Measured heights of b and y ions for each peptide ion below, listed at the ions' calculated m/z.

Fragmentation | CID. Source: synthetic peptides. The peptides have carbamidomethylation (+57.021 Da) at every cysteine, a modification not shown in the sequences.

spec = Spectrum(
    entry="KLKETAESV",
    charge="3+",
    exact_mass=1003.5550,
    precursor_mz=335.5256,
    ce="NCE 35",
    peak_list=[(118.086, 7, "y1"), (121.597, 1, "b2²⁺"), (205.118, 3, "y2"), (242.186, 2, "b2"), (250.166, 1, "b4²⁺"), (300.689, 1, "b5²⁺"), (370.281, 1, "b3"), (400.729, 10, "b7²⁺"), (405.198, 1, "y4"), (438.737, 1, "y8²⁺"), (444.245, 100, "b8²⁺"), (499.324, 1, "b4"), (600.372, 1, "b5")]
)

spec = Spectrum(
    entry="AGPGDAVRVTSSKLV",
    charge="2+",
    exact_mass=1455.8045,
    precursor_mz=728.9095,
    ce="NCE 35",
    peak_list=[(226.119, 1, "b3"), (231.170, 1, "y2"), (283.140, 1, "b4"), (359.265, 2, "y3"), (367.226, 1, "y7²⁺"), (398.167, 5, "b5"), (412.225, 1, "b9²⁺"), (445.277, 1, "y8²⁺"), (446.297, 1, "y4"), (462.749, 1, "b10²⁺"), (469.204, 1, "b6"), (506.265, 1, "b11²⁺"), (530.330, 2, "y10²⁺"), (533.329, 3, "y5"), (549.781, 16, "b12²⁺"), (568.273, 2, "b7"), (587.843, 1, "y11²⁺"), (613.828, 23, "b13²⁺"), (616.354, 1, "y12²⁺"), (634.377, 2, "y6"), (664.880, 13, "y13²⁺"), (670.370, 100, "b14²⁺"), (693.391, 3, "y14²⁺"), (724.374, 1, "b8"), (733.445, 1, "y7"), (823.442, 6, "b9"), (889.547, 3, "y8"), (924.490, 11, "b10"), (988.615, 2, "y9"), (1011.522, 7, "b11"), (1059.652, 5, "y10"), (1098.554, 11, "b12"), (1174.679, 1, "y11"), (1226.649, 4, "b13"), (1231.700, 1, "y12"), (1328.753, 1, "y13")]
)

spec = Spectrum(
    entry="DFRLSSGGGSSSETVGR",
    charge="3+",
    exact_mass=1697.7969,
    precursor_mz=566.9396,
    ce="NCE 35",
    peak_list=[(166.108, 1, "y3²⁺"), (175.119, 14, "y1"), (210.106, 1, "b3²⁺"), (232.140, 37, "y2"), (263.103, 9, "b2"), (281.153, 3, "y5²⁺"), (310.164, 2, "b5²⁺"), (324.669, 10, "y6²⁺"), (331.209, 39, "y3"), (368.185, 23, "y7²⁺"), (382.190, 4, "b7²⁺"), (410.701, 6, "b8²⁺"), (411.701, 14, "y8²⁺"), (419.204, 12, "b3"), (432.257, 91, "y4"), (439.212, 30, "b9²⁺"), (440.212, 10, "y9²⁺"), (468.723, 22, "y10²⁺"), (482.728, 54, "b10²⁺"), (497.233, 14, "y11²⁺"), (526.244, 45, "b11²⁺"), (532.288, 26, "b4"), (540.749, 35, "y12²⁺"), (561.299, 25, "y5"), (569.760, 2, "b12²⁺"), (584.265, 9, "y13²⁺"), (619.320, 22, "b5"), (634.281, 86, "b13²⁺"), (640.807, 12, "y14²⁺"), (648.331, 100, "y6"), (684.805, 40, "b14²⁺"), (706.352, 21, "b6"), (718.858, 32, "y15²⁺"), (734.339, 57, "b15²⁺"), (735.363, 73, "y7"), (762.850, 28, "b16²⁺"), (763.373, 37, "b7"), (792.392, 4, "y16²⁺"), (820.395, 16, "b8"), (822.395, 10, "y8"), (877.416, 23, "b9"), (879.417, 8, "y9"), (936.438, 3, "y10"), (964.448, 19, "b10"), (993.460, 1, "y11"), (1051.480, 7, "b11"), (1080.492, 1, "y12"), (1138.512, 1, "b12"), (1167.524, 1, "y13"), (1267.555, 1, "b13"), (1368.603, 1, "b14")]
)

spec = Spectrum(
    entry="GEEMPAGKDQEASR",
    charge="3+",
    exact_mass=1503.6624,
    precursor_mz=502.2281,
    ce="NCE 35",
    peak_list=[(167.098, 1, "y3²⁺"), (175.119, 2, "y1"), (187.071, 19, "b2"), (262.151, 1, "y2"), (295.648, 1, "y5²⁺"), (316.114, 13, "b3"), (333.188, 4, "y3"), (417.209, 1, "y7²⁺"), (445.720, 5, "y8²⁺"), (447.154, 24, "b4"), (458.197, 3, "b9²⁺"), (462.231, 3, "y4"), (481.239, 3, "y9²⁺"), (522.227, 3, "b10²⁺"), (529.765, 100, "y10²⁺"), (544.207, 1, "b5"), (586.748, 4, "b11²⁺"), (590.289, 1, "y5"), (595.285, 27, "y11²⁺"), (615.244, 2, "b6"), (622.267, 1, "b12²⁺"), (659.806, 54, "y12²⁺"), (665.783, 5, "b13²⁺"), (672.266, 1, "b7"), (705.316, 1, "y6"), (724.328, 1, "y13²⁺"), (800.361, 1, "b8"), (833.411, 1, "y7"), (890.433, 1, "y8"), (915.388, 1, "b9"), (1043.446, 1, "b10"), (1189.563, 1, "y11")]
)